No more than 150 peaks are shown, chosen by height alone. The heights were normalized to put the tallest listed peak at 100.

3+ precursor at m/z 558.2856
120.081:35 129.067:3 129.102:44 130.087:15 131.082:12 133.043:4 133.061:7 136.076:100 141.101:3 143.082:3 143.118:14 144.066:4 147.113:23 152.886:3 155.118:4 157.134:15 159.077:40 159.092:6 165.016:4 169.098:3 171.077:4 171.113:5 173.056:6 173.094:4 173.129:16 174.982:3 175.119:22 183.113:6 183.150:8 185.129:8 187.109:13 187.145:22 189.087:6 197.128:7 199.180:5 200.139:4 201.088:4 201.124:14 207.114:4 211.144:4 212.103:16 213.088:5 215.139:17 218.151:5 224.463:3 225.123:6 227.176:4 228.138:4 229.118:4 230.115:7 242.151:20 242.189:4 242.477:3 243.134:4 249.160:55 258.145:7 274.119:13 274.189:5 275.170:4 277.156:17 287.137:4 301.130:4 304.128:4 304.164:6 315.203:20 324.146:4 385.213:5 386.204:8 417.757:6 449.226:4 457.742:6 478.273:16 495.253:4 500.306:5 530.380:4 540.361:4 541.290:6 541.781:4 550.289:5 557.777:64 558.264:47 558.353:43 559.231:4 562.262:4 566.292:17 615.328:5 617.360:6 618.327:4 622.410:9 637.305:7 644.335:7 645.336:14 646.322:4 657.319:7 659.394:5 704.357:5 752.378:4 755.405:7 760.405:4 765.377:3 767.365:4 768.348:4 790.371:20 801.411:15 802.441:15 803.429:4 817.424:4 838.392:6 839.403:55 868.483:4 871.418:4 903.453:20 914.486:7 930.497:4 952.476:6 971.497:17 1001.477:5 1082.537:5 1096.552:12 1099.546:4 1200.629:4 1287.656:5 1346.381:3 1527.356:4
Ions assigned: y1 +K = 147.11, y2 +A = 218.15, y3 +P = 315.20, y4 +Y = 478.27, y5 +H = 615.33, y6 +W = 801.41, y7 +L = 914.49, y7(2+) = 457.74, y8 +G = 971.50, y9(2+) +Q = 550.29, y10 +T = 1200.63, y11 +S = 1287.66, y11(2+) = 644.34, b2 +TG = 159.08, b3 +A = 230.12, b4 +G = 287.14, b5 +V = 386.20, y1-18 = 129.10, y1-17 = 130.09, y2-18 = 200.14, y2-17 = 201.12, y9-17 = 1082.54, y9-17(2+) = 541.78, b3-18 = 212.10, a2 = 131.08, imm. Y = 136.08, imm. W = 159.09
Top hit: TGAGVSTQGLWHYPAK (confidence 0.99)
Modifications: none
Theoretical neutral mass: 1671.8369 Da
Bond coverage: 14 of 15
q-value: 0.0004
Residues whose order the peaks leave open: T1-G2

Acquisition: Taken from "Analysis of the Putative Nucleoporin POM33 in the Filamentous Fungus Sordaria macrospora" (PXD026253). Material from Sordaria macrospora was analysed. Digest: trypsin. The spectra were recorded on Q Exactive HF. Where isotope peaks gave a fragment's charge, it was converted to its singly charged m/z.